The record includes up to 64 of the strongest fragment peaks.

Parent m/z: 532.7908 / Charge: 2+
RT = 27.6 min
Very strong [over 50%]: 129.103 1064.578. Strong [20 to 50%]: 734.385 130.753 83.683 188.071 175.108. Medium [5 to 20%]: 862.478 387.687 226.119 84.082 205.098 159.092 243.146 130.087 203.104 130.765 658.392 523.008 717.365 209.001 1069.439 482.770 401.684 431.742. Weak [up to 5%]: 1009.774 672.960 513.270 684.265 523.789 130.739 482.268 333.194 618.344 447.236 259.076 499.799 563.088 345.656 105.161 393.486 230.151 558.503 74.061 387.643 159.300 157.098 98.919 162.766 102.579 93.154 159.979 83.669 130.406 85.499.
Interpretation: TTKSTVNKW
Confidence: 0.99
Modifications: none
Molecular formula: C47H77N13O15
Theoretical neutral mass: 1063.5662 Da
Precursor mass error: +0.8 ppm
Intensity explained: 37%
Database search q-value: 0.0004
Protein match: WD repeat-containing protein 48 (WDR48, Q8TAF3)
Species: Homo sapiens
Observed mass: 1063.567 Da
Residues the ladder does not order: S4-V6
Ion assignments: y(1) at 205.098; y(2) at 333.194; y(3) at 447.236; y(6) at 734.385; y(7) at 862.478; y(7)^2+ at 431.742; y(8)^2+ at 482.268; b(2) at 203.104; b(6) at 618.344; y(6)-17 at 717.365; a(1) at 74.061; a(2) at 175.108; precursor-18^2+ at 523.789; precursor at 1064.578; imm(K-17) at 84.082; imm(W) at 159.092

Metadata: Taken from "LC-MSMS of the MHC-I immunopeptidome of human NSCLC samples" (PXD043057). The biological source of the sample is Homo sapiens. Recorded for this sample: material: lung tumor tissue; clinical group: non-small cell lung carcinoma; extract: MHC class I immunoprecipitation (W6/32), eluted peptides. There was no protease digestion in this experiment. The experiment used orbitrap as its mass spectrometer.